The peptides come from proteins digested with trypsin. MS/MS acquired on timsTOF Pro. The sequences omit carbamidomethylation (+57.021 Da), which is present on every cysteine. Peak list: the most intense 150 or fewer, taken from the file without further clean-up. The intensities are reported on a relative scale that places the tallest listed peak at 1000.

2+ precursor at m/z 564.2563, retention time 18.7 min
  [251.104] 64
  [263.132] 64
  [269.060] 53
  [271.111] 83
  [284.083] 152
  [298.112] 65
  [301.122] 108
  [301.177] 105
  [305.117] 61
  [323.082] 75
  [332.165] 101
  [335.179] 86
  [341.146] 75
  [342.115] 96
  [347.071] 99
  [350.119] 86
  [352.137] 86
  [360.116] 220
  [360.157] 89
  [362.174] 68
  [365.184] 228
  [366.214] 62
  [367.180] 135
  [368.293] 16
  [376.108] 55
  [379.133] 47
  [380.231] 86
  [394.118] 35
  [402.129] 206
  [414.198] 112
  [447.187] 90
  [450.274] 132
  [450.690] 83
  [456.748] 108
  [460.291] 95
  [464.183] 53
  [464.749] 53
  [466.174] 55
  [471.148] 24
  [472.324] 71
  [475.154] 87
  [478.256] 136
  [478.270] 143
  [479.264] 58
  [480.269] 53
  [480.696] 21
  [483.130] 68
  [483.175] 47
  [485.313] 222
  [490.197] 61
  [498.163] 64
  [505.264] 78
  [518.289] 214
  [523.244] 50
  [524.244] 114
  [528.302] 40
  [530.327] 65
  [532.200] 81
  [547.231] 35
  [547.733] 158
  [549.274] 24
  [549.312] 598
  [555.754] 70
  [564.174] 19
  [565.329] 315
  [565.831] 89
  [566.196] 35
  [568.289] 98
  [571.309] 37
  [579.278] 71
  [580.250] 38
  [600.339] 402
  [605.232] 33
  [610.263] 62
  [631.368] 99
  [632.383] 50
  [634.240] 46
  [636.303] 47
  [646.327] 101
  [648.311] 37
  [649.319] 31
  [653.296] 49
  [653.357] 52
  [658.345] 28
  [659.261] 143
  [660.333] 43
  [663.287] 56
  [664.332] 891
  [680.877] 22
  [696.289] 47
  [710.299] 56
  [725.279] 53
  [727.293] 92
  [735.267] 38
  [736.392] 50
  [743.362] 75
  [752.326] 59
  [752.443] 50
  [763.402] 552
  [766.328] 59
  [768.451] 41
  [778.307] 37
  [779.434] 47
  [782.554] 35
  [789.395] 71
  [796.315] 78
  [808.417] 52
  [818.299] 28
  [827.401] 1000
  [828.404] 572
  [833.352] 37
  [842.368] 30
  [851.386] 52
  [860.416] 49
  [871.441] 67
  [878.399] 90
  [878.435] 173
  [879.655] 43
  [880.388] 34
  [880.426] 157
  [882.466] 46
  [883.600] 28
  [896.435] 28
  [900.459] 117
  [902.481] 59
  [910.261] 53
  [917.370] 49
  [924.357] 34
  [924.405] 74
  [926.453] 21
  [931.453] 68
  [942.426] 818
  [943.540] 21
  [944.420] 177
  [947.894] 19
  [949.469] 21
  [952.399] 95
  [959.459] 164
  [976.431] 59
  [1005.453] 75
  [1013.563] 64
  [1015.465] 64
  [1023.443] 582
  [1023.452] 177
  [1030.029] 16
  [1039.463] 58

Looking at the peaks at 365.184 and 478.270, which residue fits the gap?
For a gap of 113.086, the match is leucine or isoleucine (L/I), with residue mass 113.084.

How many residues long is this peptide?
It has 10 residues.

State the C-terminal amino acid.
K, lysine.

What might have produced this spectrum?
* NADYDALM[Oxidation]AK (0.99)

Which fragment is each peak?
y7 827.401, y6 664.332, y8 942.426, y5 549.312, y7 iso1 828.404, y7-CH4SO 763.402, y6-CH4SO 600.339, y3 365.184, b3-NH3 284.083, y4 478.270, y7(2+) 414.198, int ALM[Oxidation] 332.165, y6-H2O 646.327, y8-H2O 924.405, b4 464.183, y9-CH4SO 949.469

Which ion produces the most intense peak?
You are looking at y7 at m/z 827.401, which corresponds to the last 7 residues (YDALMAK), charge 1+.